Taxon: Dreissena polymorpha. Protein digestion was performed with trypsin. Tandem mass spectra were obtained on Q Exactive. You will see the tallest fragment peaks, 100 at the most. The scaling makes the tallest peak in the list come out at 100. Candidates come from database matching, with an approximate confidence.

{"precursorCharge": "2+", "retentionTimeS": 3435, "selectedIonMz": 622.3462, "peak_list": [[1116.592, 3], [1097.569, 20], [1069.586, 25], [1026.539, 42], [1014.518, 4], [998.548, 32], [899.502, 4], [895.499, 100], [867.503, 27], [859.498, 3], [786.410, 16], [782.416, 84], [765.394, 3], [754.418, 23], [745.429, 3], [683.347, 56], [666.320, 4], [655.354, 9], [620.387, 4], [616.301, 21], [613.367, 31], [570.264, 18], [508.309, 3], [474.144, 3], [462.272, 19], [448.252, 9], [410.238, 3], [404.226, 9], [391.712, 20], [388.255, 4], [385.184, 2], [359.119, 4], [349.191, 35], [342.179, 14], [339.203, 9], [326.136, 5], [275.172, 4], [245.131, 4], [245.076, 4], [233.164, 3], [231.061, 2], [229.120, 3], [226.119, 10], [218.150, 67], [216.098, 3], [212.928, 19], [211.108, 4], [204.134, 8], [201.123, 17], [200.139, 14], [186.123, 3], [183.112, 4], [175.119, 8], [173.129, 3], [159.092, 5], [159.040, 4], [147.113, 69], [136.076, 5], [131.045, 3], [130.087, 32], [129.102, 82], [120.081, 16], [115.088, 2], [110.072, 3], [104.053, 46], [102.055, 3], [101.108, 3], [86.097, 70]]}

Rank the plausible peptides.
(ac)-ADRANLVLMAK
Match confidence: confident
Close rivals: none

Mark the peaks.
y1 +K: 147.11
y2 +A: 218.15
y3 +M: 349.19
y4 +L: 462.27
y8: 859.50
y9++ +R: 508.31
b3 +(ac)-ADR: 385.18
b5 +AN: 570.26
b6 +L: 683.35
b6++: 342.18
b7 +V: 782.42
b7++: 391.71
b8 +L: 895.50
b8++: 448.25
b9 +M: 1026.54
b10 +A: 1097.57
y1-H2O: 129.10
y1-NH3: 130.09
y2-H2O: 200.14
y2-NH3: 201.12
b6-NH3: 666.32
b7-NH3: 765.39
a6: 655.35
a7: 754.42
a8: 867.50
a9: 998.55
a10: 1069.59
int(LM): 245.13
imm. L/I: 86.10
imm. K: 101.11
imm. M: 104.05

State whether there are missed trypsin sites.
Missed after R3; count 1.

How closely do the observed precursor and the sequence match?
Expected m/z 622.3450; deviation +1.9 ppm.

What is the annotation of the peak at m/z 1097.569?
That peak, m/z 1097.569, is b10: the first 10 residues (ADRANLVLMA), charge 1+.

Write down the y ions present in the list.
y1, y2, y3, y4, y8 and y9.